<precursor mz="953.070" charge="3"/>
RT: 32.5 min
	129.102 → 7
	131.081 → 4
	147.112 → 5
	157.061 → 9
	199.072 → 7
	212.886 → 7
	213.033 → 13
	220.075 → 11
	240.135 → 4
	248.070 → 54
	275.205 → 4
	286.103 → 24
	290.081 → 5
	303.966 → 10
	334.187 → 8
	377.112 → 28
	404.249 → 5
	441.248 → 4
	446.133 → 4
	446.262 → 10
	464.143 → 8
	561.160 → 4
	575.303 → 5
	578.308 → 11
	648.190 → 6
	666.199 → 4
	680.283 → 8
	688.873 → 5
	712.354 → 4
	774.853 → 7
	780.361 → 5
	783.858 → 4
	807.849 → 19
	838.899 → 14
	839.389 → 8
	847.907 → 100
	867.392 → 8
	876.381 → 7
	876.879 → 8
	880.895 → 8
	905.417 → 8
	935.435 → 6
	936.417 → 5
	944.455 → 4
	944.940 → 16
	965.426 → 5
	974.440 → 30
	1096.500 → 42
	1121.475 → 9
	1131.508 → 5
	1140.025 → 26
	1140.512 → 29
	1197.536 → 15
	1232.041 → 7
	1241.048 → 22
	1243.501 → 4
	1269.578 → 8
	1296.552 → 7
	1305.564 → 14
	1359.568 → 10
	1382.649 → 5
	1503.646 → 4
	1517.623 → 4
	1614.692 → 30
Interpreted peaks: 129.102 y1-H2O; 147.112 y1; 220.075 a2; 248.070 b2; 290.081 internal C(+57.02)E; 334.187 internal PVH; 377.112 b3; 441.248 internal PFPV; 446.133 b4-H2O; 446.262 y4; 464.143 b4; 561.160 b5-H2O; 575.303 y5; 578.308 internal PFPVH; 648.190 b6-H2O; 666.199 b6; 680.283 y11^2; 712.354 y6; 807.849 y14^2; 876.381 y15^2; 876.879 y15^2 M+1; 965.426 y17-H2O^2; 974.440 y17^2; 1096.500 y19^2; 1131.508 y20-NH3^2; 1140.025 y20^2; 1197.536 y21^2; 1232.041 y22-H2O^2; 1241.048 y22^2; 1243.501 b11; 1296.552 y23-H2O^2; 1305.564 y23^2; 1359.568 y11; 1517.623 y13; 1614.692 y14
Match: SC(+57.02)ESN(+0.98)SPFPVHPGTPEC(+57.02)C(+57.02)THEGLEK
Chance of being right: 0.95
Not ruled out: none in contention
Theoretical neutral mass: 2856.1789 Da; Order not fixed by the main ion series: S1-C2, P7-F8, P9-V10, G13-T14, P15-T19, G22-E24

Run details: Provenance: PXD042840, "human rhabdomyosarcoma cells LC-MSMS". Species of origin: Homo sapiens. Conditions of this sample: strain: RD cell line; EV-A71 strain H; material: cells; medium: DMEM with 2% FBS; treatment: EV-A71 infection + Pien Tze Huang; dose: 20 µg/mL Pien Tze Huang; MOI 0.01; time: 24 h. Digested with trypsin. For these measurements the instrument was Q Exactive HF and fragmentation was done by HCD.